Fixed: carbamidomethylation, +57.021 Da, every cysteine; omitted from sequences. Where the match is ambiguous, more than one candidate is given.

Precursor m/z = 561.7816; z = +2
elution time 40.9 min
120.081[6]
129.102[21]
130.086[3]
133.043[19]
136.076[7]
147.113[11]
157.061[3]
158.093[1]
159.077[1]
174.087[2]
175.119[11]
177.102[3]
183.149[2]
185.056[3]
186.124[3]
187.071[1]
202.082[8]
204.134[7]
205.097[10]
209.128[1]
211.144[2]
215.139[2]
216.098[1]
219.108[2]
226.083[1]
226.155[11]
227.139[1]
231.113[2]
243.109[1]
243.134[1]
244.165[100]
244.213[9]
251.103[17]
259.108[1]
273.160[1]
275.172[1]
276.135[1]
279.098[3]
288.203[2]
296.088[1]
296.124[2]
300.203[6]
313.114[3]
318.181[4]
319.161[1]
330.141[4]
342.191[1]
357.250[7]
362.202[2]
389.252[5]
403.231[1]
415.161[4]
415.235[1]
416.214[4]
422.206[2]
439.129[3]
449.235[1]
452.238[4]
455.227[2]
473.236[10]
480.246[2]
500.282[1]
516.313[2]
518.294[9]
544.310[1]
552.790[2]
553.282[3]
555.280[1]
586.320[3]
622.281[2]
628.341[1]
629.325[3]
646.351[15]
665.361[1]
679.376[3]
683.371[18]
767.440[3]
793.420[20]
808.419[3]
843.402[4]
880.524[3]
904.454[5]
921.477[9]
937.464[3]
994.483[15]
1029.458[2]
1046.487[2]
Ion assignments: 793.420 y6, 646.351 y5, 175.119 y1, 518.294 y4, 921.477 y7, 202.082 b2, 120.081 immonium F, 904.454 y7-NH3, 389.252 y3, 452.238 y7-H2O²⁺, 330.141 b3, 629.325 y5-NH3, 185.056 b2-NH3, 313.114 b3-NH3, 288.203 y2, 174.087 a2, 500.282 y4-H2O, 628.341 y5-H2O, 158.093 y1-NH3
Top hit: SNQFQETLR
Posterior probability: 0.99
Modified residues: none
Monoisotopic mass: 1121.5465 Da
Precursor mass error: +1.9 ppm
Share of listed intensity explained: 23%
Taxon: Entamoeba histolytica
Residues whose order the peaks leave open: S1-N2
Probable co-eluting peptide: KGEEYLLDR (2+), giving 186.124 b2, 403.231 y3, 516.313 y4, 679.376 y5, 808.419 y6, 937.464 y7, 994.483 y8

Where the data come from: The sample derives from Entamoeba histolytica HM-1:IMSS. DSP crosslinking, anti-HA agarose immunoprecipitation, HA-peptide elution; SP3 cleanup, reduction/alkylation, on-bead trypsin digestion; nanoLC C18 reverse-phase, Orbitrap Fusion Lumos DDA with HCD; Mascot/Scaffold search. Experimental condition: strain: HM-1:IMSS; material: trophozoites; genotype: empty vector (pEhEx-HA mock); treatment: DSP crosslinking; medium: BIS medium; extract: anti-HA co-immunoprecipitation eluate. Proteins were subjected to digestion with trypsin. The mass spectrometer was Orbitrap Fusion Lumos.